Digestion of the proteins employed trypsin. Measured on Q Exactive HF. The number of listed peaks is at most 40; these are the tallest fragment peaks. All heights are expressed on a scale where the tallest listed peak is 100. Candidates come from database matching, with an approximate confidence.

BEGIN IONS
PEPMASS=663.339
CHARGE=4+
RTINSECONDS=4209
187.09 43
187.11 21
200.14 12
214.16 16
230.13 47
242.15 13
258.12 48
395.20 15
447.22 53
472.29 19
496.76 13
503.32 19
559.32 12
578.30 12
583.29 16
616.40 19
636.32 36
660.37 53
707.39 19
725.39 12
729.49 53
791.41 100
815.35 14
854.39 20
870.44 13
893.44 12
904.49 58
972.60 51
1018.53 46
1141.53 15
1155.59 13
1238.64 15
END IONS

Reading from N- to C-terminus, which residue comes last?
Arginine (R)

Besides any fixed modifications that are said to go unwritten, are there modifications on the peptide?
No reportable modification.

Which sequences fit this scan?
AWLNRHDVVFQEHNIMTSPLSR (prob. 99%)

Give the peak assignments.
a2 = 230.13; b2 = 258.12; b7^2+ = 447.22; y4 = 472.29; b8^2+ = 496.76; y5 = 559.32; y10^2+ = 578.30; y6 = 660.37; y7 = 791.41; y15-18^2+ = 870.44; b7 = 893.44; y8 = 904.49; y9 = 1018.53; y10 = 1155.59; b10 = 1238.64

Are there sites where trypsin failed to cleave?
1 skipped, after R5.